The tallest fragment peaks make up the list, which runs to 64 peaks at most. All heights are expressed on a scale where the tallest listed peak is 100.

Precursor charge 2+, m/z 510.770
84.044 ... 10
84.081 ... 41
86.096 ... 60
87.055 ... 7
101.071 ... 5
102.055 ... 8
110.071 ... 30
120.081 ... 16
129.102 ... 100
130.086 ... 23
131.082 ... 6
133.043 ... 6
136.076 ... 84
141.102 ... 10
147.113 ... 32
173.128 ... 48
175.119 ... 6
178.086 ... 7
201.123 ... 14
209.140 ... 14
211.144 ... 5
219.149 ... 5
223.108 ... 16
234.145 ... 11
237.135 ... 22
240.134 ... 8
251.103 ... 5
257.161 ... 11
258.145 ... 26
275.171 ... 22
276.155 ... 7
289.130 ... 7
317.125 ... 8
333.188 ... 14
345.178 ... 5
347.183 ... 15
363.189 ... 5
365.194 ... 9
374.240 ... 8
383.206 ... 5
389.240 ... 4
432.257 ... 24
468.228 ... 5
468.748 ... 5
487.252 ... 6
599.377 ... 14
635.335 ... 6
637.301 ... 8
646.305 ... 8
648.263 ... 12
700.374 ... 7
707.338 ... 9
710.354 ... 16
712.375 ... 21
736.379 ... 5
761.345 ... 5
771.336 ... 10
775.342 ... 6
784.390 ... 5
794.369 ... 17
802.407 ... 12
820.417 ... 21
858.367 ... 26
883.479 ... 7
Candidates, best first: no confident match

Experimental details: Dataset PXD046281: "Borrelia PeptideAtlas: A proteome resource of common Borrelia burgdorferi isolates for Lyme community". Sampled organism(s): Borreliella burgdorferi. Conditions of this sample: run type: fraction series; strain: B31-5A4; extract: total proteome, high pH reversed-phase fractionation; fraction: fraction 13.